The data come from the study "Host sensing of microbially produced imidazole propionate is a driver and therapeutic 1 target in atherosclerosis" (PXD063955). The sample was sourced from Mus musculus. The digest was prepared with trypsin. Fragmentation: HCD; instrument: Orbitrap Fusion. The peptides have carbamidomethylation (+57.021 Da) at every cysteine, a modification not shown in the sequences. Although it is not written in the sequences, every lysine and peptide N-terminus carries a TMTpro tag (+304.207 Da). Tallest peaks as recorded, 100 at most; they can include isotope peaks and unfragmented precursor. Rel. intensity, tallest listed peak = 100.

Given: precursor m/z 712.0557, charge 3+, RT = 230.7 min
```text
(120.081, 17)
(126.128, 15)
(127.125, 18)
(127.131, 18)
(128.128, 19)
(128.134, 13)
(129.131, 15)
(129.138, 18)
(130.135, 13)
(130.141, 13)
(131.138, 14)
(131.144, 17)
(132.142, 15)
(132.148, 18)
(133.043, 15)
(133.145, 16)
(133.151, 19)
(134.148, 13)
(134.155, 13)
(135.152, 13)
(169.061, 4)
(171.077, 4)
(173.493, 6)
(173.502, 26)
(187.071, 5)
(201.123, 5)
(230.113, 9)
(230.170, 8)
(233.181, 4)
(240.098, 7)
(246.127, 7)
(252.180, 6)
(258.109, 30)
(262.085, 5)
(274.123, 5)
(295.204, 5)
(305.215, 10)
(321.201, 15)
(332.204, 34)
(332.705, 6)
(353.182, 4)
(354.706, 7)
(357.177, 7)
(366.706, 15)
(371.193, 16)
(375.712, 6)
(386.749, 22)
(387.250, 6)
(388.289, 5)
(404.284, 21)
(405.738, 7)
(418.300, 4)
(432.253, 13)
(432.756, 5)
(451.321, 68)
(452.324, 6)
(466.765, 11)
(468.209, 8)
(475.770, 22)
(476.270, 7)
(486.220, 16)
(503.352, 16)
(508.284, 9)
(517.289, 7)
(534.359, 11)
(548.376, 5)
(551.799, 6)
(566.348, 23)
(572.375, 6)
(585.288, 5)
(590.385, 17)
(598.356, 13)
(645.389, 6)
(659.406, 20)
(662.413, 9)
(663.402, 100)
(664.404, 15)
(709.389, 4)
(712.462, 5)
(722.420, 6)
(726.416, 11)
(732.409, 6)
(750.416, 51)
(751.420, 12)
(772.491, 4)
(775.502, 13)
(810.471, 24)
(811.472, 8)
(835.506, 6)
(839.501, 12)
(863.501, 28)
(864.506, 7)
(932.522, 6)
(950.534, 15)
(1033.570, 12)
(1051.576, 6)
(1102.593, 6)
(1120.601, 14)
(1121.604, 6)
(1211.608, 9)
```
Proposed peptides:
- VVSCLSTCIFPDK	confident, 99%
Modified residues: only the fixed ones
Chemical formula: C82[13C]14H158N18[15N]4O27S2
Monoisotopic mass: 2133.1459 Da
Precursor error: -0.3 ppm
Explained intensity: 65%
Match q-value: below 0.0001
Protein: GDP-L-fucose synthase (Gfus, P23591)
Peak annotations: 451.321 y1, 566.348 y2, 663.402 y3, 332.204 y3^2+, 810.471 y4, 405.738 y4^2+, 404.284 b1, 503.352 b2, 590.385 b3, 750.416 b4, 863.501 b5, 950.534 b6, 1051.576 b7, 1211.608 b8, 645.389 y3-H2O, 572.375 b3-H2O, 732.409 b4-H2O, 932.522 b6-H2O, 1033.570 b7-H2O, 722.420 a4, 835.506 a5, 201.123 int. LS, 246.127 int. CL-CO, 262.085 int. TC, 274.123 int. CL, 120.081 imm. F, 133.043 imm. C(cam), 305.215 intact tag, 126.128 reporter, 127.125 reporter, 127.131 reporter, 128.128 reporter, 128.134 reporter, 129.131 reporter, 129.138 reporter, 130.135 reporter, 130.141 reporter, 131.138 reporter, 131.144 reporter, 132.142 reporter, 132.148 reporter, 133.145 reporter, 133.151 reporter, 134.148 reporter, 134.155 reporter, 135.152 reporter, 332.705 y3^2+ M+1, 452.324 y1 M+1, 664.404 y3 M+1, 751.420 b4 M+1, 811.472 y4 M+1, 864.506 b5 M+1